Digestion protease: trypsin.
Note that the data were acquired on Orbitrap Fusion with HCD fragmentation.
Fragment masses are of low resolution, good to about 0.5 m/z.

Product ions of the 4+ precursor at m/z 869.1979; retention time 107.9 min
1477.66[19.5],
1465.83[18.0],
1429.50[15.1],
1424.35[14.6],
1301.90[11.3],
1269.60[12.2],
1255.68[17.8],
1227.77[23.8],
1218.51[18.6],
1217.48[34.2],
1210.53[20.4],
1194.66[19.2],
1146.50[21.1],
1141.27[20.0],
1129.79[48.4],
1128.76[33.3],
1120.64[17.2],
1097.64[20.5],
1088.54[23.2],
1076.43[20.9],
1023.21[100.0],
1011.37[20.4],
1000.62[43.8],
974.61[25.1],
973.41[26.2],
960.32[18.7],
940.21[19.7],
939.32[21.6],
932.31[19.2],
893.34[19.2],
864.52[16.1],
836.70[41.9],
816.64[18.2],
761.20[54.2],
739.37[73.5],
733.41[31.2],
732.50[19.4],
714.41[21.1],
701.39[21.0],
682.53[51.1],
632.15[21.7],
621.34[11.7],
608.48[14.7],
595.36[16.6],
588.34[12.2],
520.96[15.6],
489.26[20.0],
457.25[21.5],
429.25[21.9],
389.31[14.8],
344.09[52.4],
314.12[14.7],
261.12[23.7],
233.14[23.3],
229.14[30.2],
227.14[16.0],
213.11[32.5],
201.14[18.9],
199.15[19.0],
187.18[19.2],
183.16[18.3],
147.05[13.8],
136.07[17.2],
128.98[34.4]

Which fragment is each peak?
y1 147.05
y3 389.31
y5 588.34
y6 701.39
y7 816.64
y9 1000.62
y11 1227.77
y13^2+ 714.41
y15^2+ 836.70
y18^2+ 1023.21
b2 229.14
b3 344.09
b4 457.25
b9 1088.54
b10 1217.48
a2 201.14
a4 429.25
b6 or y18^3+ 682.53
imm. Y 136.07
b10 isotope 1218.51

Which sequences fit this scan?
  LDDLPKDYQEPDPYLDETVNIALDLAKLEK 99%

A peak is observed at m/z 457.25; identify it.
The peak at m/z 457.25 is assigned to b4, which represents the first 4 residues (LDDL), charge 1+.